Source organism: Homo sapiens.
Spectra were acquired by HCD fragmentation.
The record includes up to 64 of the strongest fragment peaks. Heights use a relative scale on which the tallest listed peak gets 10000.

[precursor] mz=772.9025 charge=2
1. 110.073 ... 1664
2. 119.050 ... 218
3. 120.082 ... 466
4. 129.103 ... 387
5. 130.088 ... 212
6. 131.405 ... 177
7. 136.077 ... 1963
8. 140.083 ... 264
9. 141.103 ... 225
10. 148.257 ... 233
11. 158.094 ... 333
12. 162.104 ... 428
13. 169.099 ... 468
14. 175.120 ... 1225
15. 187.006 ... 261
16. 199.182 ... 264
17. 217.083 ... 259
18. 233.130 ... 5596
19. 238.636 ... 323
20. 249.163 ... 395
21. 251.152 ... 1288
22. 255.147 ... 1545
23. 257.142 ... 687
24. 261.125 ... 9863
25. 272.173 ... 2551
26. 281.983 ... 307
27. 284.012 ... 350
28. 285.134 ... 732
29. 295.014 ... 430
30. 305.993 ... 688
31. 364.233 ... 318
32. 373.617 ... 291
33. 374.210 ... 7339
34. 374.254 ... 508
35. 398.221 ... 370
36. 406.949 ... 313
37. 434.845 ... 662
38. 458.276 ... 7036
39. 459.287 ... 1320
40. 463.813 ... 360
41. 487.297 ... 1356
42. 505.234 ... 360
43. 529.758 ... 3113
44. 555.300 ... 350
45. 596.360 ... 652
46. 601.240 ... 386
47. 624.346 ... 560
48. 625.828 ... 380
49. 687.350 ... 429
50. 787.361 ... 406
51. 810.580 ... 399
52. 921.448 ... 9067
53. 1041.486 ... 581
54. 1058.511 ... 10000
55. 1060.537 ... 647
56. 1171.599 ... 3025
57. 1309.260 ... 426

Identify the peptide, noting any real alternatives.
PYLLHFSNDSVPR (0.99)

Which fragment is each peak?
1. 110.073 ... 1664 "imm H"
2. 119.050 ... 218 "?"
3. 120.082 ... 466 "imm F"
4. 129.103 ... 387 "?"
5. 130.088 ... 212 "?"
6. 131.405 ... 177 "?"
7. 136.077 ... 1963 "imm Y"
8. 140.083 ... 264 "?"
9. 141.103 ... 225 "?"
10. 148.257 ... 233 "?"
11. 158.094 ... 333 "y1-NH3"
12. 162.104 ... 428 "?"
13. 169.099 ... 468 "?"
14. 175.120 ... 1225 "y1"
15. 187.006 ... 261 "?"
16. 199.182 ... 264 "?"
17. 217.083 ... 259 "?"
18. 233.130 ... 5596 "a2"
19. 238.636 ... 323 "?"
20. 249.163 ... 395 "?"
21. 251.152 ... 1288 "int LH"
22. 255.147 ... 1545 "y2-NH3"
23. 257.142 ... 687 "int HF-CO"
24. 261.125 ... 9863 "b2"
25. 272.173 ... 2551 "y2"
26. 281.983 ... 307 "?"
27. 284.012 ... 350 "?"
28. 285.134 ... 732 "int HF"
29. 295.014 ... 430 "?"
30. 305.993 ... 688 "?"
31. 364.233 ... 318 "?"
32. 373.617 ... 291 "?"
33. 374.210 ... 7339 "b3"
34. 374.254 ... 508 "?"
35. 398.221 ... 370 "int LHF"
36. 406.949 ... 313 "?"
37. 434.845 ... 662 "?"
38. 458.276 ... 7036 "y4"
39. 459.287 ... 1320 "?"
40. 463.813 ... 360 "?"
41. 487.297 ... 1356 "b4"
42. 505.234 ... 360 "?"
43. 529.758 ... 3113 "y9++"
44. 555.300 ... 350 "?"
45. 596.360 ... 652 "?"
46. 601.240 ... 386 "?"
47. 624.346 ... 560 "?"
48. 625.828 ... 380 "?"
49. 687.350 ... 429 "y6"
50. 787.361 ... 406 "?"
51. 810.580 ... 399 "?"
52. 921.448 ... 9067 "y8"
53. 1041.486 ... 581 "y9-NH3"
54. 1058.511 ... 10000 "y9"
55. 1060.537 ... 647 "?"
56. 1171.599 ... 3025 "y10"
57. 1309.260 ... 426 "?"

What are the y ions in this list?
y1, y2, y4, y6, y8, y9 and y10.

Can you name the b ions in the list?
b2, b3 and b4.